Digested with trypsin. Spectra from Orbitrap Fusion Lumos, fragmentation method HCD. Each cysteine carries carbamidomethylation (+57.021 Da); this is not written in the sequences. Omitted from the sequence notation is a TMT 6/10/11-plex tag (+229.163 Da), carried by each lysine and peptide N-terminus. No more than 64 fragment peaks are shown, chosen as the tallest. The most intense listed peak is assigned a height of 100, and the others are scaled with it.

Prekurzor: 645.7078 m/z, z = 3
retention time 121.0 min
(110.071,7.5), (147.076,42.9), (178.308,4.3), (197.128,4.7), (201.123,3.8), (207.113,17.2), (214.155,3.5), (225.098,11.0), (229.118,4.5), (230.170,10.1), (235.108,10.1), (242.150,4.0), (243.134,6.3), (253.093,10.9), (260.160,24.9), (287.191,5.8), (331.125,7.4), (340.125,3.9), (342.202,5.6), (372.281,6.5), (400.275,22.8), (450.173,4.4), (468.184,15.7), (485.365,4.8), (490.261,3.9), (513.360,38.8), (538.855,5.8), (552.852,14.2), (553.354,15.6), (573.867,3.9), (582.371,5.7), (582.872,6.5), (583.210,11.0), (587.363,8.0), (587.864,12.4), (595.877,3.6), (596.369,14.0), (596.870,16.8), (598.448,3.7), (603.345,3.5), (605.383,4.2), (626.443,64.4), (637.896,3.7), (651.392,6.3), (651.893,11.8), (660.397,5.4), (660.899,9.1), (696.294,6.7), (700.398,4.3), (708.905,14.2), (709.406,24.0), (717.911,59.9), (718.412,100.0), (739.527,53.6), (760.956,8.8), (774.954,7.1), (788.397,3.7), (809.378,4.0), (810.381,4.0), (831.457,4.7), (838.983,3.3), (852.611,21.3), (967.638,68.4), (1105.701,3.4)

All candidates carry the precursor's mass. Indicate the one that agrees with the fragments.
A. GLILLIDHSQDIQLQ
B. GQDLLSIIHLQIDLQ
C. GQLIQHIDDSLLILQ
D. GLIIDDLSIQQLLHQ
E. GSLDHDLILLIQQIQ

Answer: A, GLILLIDHSQDIQLQ.

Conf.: 0.99
Ions assigned:
  110.071 imm(H)
  147.076 y1
  201.123 ID-CO internal
  225.098 HS internal
  229.118 ID internal
  230.170 tag ion
  242.150 y2-H2O
  243.134 y2-NH3
  253.093 DH internal
  260.160 y2
  287.191 b1
  331.125 SQD internal
  340.125 DHS internal
  342.202 LID internal
  372.281 a2
  400.275 b2
  468.184 DHSQ internal
  485.365 a3
  513.360 b3
  552.852 b8++
  553.354 b8++ iso1
  587.363 b9-H2O++
  596.369 b9++
  596.870 b9++ iso1
  598.448 a4
  626.443 b4
  651.392 b10-H2O++
  660.397 b10++
  708.905 b11-H2O++
  709.406 b11-H2O++ iso1
  717.911 b11++
  718.412 b11++ iso1
  739.527 b5
  852.611 b6
  967.638 b7